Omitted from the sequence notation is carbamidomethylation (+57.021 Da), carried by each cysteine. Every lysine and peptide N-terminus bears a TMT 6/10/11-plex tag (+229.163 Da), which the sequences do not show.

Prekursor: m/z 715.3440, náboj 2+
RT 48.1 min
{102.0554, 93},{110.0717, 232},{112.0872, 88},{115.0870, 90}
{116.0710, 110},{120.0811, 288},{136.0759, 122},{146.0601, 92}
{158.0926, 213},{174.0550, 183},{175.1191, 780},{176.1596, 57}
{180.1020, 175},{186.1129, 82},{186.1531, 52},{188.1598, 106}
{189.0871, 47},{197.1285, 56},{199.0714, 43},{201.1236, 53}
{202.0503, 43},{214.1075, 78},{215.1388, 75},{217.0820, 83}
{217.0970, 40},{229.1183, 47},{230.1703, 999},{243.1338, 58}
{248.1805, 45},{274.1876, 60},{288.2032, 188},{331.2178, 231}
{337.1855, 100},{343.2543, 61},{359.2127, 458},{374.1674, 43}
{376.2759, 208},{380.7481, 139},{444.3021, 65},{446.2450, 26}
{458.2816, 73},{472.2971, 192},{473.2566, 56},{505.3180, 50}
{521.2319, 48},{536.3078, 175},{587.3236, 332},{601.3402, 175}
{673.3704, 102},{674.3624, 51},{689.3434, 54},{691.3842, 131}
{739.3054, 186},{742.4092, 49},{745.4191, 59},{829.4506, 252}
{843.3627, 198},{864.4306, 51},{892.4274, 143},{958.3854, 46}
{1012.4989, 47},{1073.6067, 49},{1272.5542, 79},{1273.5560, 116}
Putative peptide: EIDSW[+31.9898]FSER [highly likely]
Formula: C60[13C]4H93N14[15N]O22; Precursor mass error: +0.7 ppm; Bonds covered: 6 of 8; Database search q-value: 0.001; From protein: Zinc fingers and homeoboxes protein 2 (Zhx2, Q8C0C0); Protein positions: 572-580; Species: Mus musculus; Neutral mass: 1428.673 Da; Order taken from the database: F6-E8
Fragment matches: y1 175.1191 | y6 843.3627 | y7 958.3854 | b1 359.2127 | b2 472.2971 | b3 587.3236 | b4 674.3624 | b5 892.4274 | y1-NH3 158.0926 | y3-NH3 374.1674 | y4-NH3 521.2319 | y5-NH3 739.3054 | a1 331.2178 | a2 444.3021 | a5 864.4306 | E immonium 102.0554 | R-NH3 immonium 112.0872 | F immonium 120.0811 | cleaved tag 230.1703

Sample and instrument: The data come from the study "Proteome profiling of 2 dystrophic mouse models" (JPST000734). Sample from Mus musculus. Digestion was done with trypsin. Instrument: Q Exactive (fragmentation by HCD).